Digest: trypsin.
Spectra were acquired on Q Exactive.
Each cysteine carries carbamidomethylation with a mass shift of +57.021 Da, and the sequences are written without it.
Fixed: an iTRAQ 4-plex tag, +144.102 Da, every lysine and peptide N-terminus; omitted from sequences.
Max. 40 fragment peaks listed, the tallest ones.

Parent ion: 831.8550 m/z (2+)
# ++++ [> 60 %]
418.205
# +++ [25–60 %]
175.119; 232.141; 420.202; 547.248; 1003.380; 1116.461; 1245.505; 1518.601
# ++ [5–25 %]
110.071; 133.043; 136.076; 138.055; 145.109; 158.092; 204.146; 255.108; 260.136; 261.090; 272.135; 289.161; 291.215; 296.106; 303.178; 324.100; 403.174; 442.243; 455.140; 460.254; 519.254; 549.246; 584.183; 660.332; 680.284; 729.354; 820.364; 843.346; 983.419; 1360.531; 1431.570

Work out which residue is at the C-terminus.
Arginine [R].

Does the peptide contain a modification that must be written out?
No modifications to list.

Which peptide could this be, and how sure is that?
SADEICYMEMNR
Posterior probability: 0.99
Competing matches: none in contention

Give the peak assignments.
immonium C(cam)	133.043
immonium Y	136.076
tag ion	145.109
y1-NH3	158.092
y1	175.119
a1	204.146
b1	232.141
internal ME	261.090
y2-NH3	272.135
y2	289.161
internal CY-CO	296.106
b2	303.178
internal CY	324.100
y3-NH3	403.174
b3	418.205
y3	420.202
internal CYM	455.140
a4	519.254
b4	547.248
y4	549.246
internal CYME	584.183
b5	660.332
y5	680.284
b6	820.364
y6	843.346
b7	983.419
y7	1003.380
y8	1116.461
y9	1245.505
y10	1360.531
y11	1431.570